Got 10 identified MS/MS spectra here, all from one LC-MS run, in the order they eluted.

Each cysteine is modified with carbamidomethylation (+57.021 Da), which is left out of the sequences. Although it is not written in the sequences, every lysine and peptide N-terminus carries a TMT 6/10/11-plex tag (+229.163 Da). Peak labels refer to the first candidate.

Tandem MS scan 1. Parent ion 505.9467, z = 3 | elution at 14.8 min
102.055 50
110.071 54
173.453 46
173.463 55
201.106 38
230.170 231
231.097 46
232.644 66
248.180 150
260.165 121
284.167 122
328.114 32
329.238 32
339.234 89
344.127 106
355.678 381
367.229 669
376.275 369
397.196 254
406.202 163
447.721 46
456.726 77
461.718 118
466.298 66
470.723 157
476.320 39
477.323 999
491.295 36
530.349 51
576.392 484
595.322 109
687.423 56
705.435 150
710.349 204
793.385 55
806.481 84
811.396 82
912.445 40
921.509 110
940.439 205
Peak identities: 376.275 = y1 +K; 477.323 = y2 +T; 576.392 = y3 +V; 705.435 = y4 +E; 806.481 = y5 +T; 921.509 = y6 +D; 367.229 = b1 +H; 232.644 = b2^2 +P; 595.322 = b3 +M; 710.349 = b4 +D; 355.678 = b4^2; 811.396 = b5 +T; 406.202 = b5^2; 940.439 = b6 +E; 470.723 = b6^2; 687.423 = y4-H2O; 793.385 = b5-H2O; 397.196 = b5-H2O^2; 461.718 = b6-H2O^2; 339.234 = a1; 912.445 = a6; 231.097 = int(TE); 344.127 = int(PMD); 102.055 = immonium E; 110.071 = immonium H; 230.170 = whole tag
ID: HPMDTEVTK
How sure: 99%
Molecular formula: C60[13C]8H112N14[15N]2O20S | Monoisotopic mass: 1514.8169 Da | Intensity explained: 85% | Residues the ladder does not order: none

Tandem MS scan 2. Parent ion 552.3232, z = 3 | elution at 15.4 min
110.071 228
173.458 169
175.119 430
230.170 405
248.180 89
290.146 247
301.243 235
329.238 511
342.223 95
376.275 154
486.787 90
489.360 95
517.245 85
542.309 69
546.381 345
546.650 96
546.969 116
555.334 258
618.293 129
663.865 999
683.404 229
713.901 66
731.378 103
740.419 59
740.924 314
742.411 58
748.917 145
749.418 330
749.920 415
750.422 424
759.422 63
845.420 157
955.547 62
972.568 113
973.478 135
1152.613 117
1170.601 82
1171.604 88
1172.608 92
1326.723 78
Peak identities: 175.119 = y1 +R; 290.146 = y2 +D; 972.568 = y6; 486.787 = y6^2; 1326.723 = y9 +PEQ; 663.865 = y9^2; 329.238 = b1 +V; 555.334 = b3 +PE; 740.924 = b9^2; 759.422 = y4-NH3; 955.547 = y6-NH3; 542.309 = y7-NH3^2; 301.243 = a1; 546.650 = p-NH3^3; 230.170 = whole tag
ID: VPEQPVKEDR
How sure: 99%
Molecular formula: C67[13C]8H125N17[15N]2O22 | Monoisotopic mass: 1653.9456 Da | Intensity explained: 50% | Residues the ladder does not order: P2-E3, P5-E8

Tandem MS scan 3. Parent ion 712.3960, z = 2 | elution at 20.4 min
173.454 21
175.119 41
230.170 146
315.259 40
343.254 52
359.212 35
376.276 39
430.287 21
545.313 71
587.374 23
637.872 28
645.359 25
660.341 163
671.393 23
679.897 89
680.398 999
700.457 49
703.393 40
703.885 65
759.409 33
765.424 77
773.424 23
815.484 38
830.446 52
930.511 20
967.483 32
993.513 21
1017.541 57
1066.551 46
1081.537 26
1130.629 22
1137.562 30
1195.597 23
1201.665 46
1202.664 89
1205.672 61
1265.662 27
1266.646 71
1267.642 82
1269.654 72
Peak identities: 376.276 = y1 +K; 1081.537 = y7; 343.254 = b1 +I; 430.287 = b2 +S; 545.313 = b3 +D; 660.341 = b4 +D; 773.424 = b5 +L; 587.374 = y3-CH4SO; 700.457 = y4-CH4SO; 815.484 = y5-CH4SO; 930.511 = y6-CH4SO; 1017.541 = y7-CH4SO; 315.259 = a1; 680.398 = p-CH4SO^2; 703.393 = p-H2O^2; 703.885 = p-NH3^2; 230.170 = whole tag
ID: ISDDLM(ox)QK
How sure: 99%
Molecular formula: C55[13C]8H108N12[15N]2O20S | Monoisotopic mass: 1422.7794 Da | Intensity explained: 64% | Residues the ladder does not order: M6-Q7

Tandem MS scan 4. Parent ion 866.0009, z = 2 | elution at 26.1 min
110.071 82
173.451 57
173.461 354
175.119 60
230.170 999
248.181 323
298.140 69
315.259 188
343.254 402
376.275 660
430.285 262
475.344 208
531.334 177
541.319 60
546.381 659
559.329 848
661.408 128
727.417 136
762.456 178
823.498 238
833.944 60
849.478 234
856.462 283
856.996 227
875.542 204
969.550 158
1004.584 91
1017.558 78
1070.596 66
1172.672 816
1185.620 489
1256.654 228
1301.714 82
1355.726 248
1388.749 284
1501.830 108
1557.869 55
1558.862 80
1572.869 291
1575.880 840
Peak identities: 376.275 = y1 +K; 475.344 = y2 +V; 546.381 = y3 +A; 661.408 = y4 +D; 762.456 = y5 +T; 875.542 = y6 +L; 1004.584 = y7 +E; 1172.672 = y9 +PA; 1301.714 = y10 +E; 1388.749 = y11 +S; 343.254 = b1 +L; 430.285 = b2 +S; 559.329 = b3 +E; 727.417 = b5 +PA; 856.462 = b6 +E; 969.550 = b7 +L; 1070.596 = b8 +T; 1185.620 = b9 +D; 1256.654 = b10 +A; 1355.726 = b11 +V; 541.319 = b3-H2O; 315.259 = a1; 531.334 = a3; 856.996 = p-H2O^2; 298.140 = int(EPA); 230.170 = whole tag
ID: LSEPAELTDAVK
How sure: 99%
Molecular formula: C71[13C]8H133N15[15N]2O25 | Monoisotopic mass: 1729.9868 Da | Intensity explained: 74% | Residues the ladder does not order: P4-A5

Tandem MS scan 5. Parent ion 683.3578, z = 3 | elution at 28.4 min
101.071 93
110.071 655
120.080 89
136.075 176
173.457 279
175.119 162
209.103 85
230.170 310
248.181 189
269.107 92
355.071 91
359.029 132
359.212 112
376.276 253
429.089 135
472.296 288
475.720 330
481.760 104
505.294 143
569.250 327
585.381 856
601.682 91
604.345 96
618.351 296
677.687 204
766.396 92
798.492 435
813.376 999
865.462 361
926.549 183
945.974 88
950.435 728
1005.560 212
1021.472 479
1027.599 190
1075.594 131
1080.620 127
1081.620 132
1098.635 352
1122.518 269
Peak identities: 175.119 = y1 +R; 569.250 = y4 +ACY; 813.376 = y6 +ML; 950.435 = y7 +H; 475.720 = y7^2; 1021.472 = y8 +A; 1122.518 = y9 +T; 359.212 = b1 +E; 472.296 = b2 +I; 585.381 = b3 +L; 798.492 = b5 +VN; 926.549 = b6 +Q; 1027.599 = b7 +T; 1098.635 = b8 +A; 618.351 = b9^2 +H; 1080.620 = b8-H2O; 677.687 = p-NH3^3; 209.103 = int(AH); 269.107 = int(HM); 101.071 = immonium Q; 110.071 = immonium H; 136.075 = immonium Y; 230.170 = whole tag; 1081.620 = b8-H2O M+1
ID: EILVNQTAHMLACYR
How sure: 99%
Molecular formula: C86[13C]4H147N24[15N]O25S2 | Monoisotopic mass: 2047.0546 Da | Intensity explained: 76% | Residues the ladder does not order: V4-N5, M10-L11, A12-Y14

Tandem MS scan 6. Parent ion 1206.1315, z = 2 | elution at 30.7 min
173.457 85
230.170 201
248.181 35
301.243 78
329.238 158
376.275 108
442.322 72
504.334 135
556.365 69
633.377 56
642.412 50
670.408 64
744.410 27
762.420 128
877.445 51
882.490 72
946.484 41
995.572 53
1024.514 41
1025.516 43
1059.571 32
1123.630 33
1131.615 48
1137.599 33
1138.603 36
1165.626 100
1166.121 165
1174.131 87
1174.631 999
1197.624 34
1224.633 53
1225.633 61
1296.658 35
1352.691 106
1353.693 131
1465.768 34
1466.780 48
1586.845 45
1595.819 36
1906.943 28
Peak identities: 376.275 = y1 +K; 504.334 = y3 +GA; 633.377 = y4 +E; 762.420 = y5 +E; 877.445 = y6 +D; 1024.514 = y7 +F; 1137.599 = y8 +L; 1224.633 = y9 +S; 1352.691 = y11 +GA; 1465.768 = y12 +I; 329.238 = b1 +V; 442.322 = b2 +L; 556.365 = b3 +N; 670.408 = b4 +N; 946.484 = b6 +M(ox)E; 1059.571 = b7 +I; 744.410 = y5-H2O; 882.490 = b6-CH4SO; 995.572 = b7-CH4SO; 1123.630 = b9-CH4SO; 301.243 = a1; 642.412 = a4; 1174.131 = p-CH4SO^2; 1197.624 = p-NH3^2; 230.170 = whole tag; 1025.516 = y7 M+1; 1138.603 = y8 M+1; 1225.633 = y9 M+1; 1353.693 = y11 M+1; 1466.780 = y12 M+1
ID: VLNNM(ox)EIGASLFDEEGAK
How sure: 99%
Molecular formula: C99[13C]8H173N23[15N]2O35S | Monoisotopic mass: 2410.2456 Da | Intensity explained: 58% | Residues the ladder does not order: M5-E6, G8-A9, G16-A17

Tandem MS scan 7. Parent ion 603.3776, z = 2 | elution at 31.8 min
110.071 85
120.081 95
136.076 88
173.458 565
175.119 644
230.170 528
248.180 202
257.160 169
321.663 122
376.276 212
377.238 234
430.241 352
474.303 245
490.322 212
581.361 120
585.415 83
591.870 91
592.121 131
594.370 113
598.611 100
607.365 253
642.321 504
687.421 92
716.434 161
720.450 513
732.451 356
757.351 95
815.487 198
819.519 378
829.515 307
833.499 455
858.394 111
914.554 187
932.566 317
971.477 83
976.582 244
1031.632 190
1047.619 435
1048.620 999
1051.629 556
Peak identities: 175.119 = y1 +R; 474.303 = y4 +TVV; 716.434 = y6 +LE; 829.515 = y7 +L; 377.238 = b1 +F; 490.322 = b2 +L; 732.451 = b4 +LE; 833.499 = b5 +T; 932.566 = b6 +V; 1031.632 = b7 +V; 257.160 = y2-NH3; 815.487 = b5-H2O; 914.554 = b6-H2O; 594.370 = p-H2O^2; 120.081 = immonium F; 230.170 = whole tag
ID: FLLETVVR
How sure: 99%
Molecular formula: C54[13C]4H97N12[15N]O14 | Monoisotopic mass: 1204.7382 Da | Intensity explained: 41% | Residues the ladder does not order: L3-E4

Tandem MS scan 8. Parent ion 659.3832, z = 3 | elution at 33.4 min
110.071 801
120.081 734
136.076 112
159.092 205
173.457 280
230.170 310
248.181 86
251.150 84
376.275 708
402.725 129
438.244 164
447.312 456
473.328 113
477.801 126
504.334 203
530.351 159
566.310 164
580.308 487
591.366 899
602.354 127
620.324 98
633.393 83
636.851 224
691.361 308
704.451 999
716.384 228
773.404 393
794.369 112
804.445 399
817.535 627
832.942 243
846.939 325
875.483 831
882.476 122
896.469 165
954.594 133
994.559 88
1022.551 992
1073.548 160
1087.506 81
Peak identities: 376.275 = y1 +K; 504.334 = y2 +Q; 591.366 = y3 +S; 704.451 = y4 +I; 817.535 = y5 +L; 954.594 = y6 +H; 477.801 = y6^2; 620.324 = b3 +DQF; 691.361 = b4 +A; 804.445 = b5 +L; 875.483 = b6 +A; 1022.551 = b7 +F; 580.308 = b8^2 +H; 636.851 = b9^2 +L; 994.559 = a7; 251.150 = int(HL); 110.071 = immonium H; 120.081 = immonium F; 230.170 = whole tag
ID: DQFALAFHLISQK
How sure: 99%
Molecular formula: C87[13C]8H148N20[15N]2O23 | Monoisotopic mass: 1975.1297 Da | Intensity explained: 70% | Residues the ladder does not order: D1-F3

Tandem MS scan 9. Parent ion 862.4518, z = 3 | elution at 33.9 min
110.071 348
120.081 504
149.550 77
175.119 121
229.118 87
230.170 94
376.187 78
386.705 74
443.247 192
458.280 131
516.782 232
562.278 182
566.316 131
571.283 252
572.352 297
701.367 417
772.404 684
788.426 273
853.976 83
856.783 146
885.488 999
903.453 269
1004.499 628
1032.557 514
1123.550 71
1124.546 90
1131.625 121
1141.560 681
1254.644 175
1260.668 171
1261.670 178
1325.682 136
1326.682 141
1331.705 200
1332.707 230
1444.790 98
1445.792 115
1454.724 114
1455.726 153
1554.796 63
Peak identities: 175.119 = y1 +R; 572.352 = y5; 788.426 = y7 +TD; 903.453 = y8 +D; 1004.499 = y9 +T; 1141.560 = y10 +H; 571.283 = y10^2; 1254.644 = y11 +I; 1325.682 = y12 +A; 1454.724 = y13 +E; 458.280 = b2 +LD; 701.367 = b5 +AGD; 772.404 = b6 +A; 885.488 = b7 +L; 1032.557 = b8 +F; 1131.625 = b9 +V; 1260.668 = b10 +E; 1331.705 = b11 +A; 1444.790 = b12 +I; 1123.550 = y10-H2O; 562.278 = y10-H2O^2; 856.783 = p-NH3^3; 229.118 = int(VE); 376.187 = int(FVE); 110.071 = immonium H; 120.081 = immonium F; 230.170 = whole tag; 1124.546 = y10-H2O M+1; 1261.670 = b10 M+1; 1326.682 = y12 M+1; 1332.707 = b11 M+1; 1445.792 = b12 M+1; 1455.726 = y13 M+1
ID: LDAGDALFVEAIHTDTDNLGIR
How sure: 99%
Molecular formula: C110[13C]4H182N29[15N]O38 | Monoisotopic mass: 2584.3336 Da | Intensity explained: 91% | Residues the ladder does not order: L1-D2, A3-D5, T16-D17, N18-I21

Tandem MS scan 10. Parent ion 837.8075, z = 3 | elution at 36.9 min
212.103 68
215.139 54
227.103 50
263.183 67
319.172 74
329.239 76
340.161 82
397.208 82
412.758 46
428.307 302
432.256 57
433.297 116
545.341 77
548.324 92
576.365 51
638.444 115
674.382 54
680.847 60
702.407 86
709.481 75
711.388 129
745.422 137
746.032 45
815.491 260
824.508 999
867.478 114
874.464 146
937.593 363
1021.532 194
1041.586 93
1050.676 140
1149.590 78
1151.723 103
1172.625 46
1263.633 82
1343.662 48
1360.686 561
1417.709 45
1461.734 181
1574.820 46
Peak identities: 319.172 = y3 +SGR; 432.256 = y4 +L; 545.341 = y5 +L; 674.382 = y6 +E; 745.422 = y7 +A; 874.464 = y8 +E; 1021.532 = y9 +F; 1149.590 = y10 +Q; 1263.633 = y11 +N; 1360.686 = y12 +P; 680.847 = y12^2; 1461.734 = y13 +T; 1574.820 = y14 +I; 329.239 = b1 +V; 428.307 = b2 +V; 638.444 = b4 +PL; 709.481 = b5 +A; 824.508 = b6 +D; 937.593 = b7 +I; 1050.676 = b8 +I; 1151.723 = b9 +T; 1343.662 = y12-NH3; 212.103 = int(PN); 215.139 = int(IT); 340.161 = int(PNQ); 397.208 = int(PLAD)
ID: VVPLADIITPNQFEAELLSGR
How sure: 99%
Molecular formula: C111[13C]4H188N27[15N]O34 | Monoisotopic mass: 2510.3947 Da | Intensity explained: 77% | Residues the ladder does not order: P3-L4, S19-R21

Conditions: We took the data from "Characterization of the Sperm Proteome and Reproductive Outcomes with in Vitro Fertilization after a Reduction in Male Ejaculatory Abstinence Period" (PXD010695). Species sampled: Homo sapiens. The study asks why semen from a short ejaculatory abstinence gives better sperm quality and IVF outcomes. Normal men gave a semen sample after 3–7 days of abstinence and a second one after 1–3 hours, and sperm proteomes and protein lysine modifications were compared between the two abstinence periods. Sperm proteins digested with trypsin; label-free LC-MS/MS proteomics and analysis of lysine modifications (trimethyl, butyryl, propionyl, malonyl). The proteins were cleaved with trypsin. MS2 spectra: HCD, acquired on Orbitrap Fusion.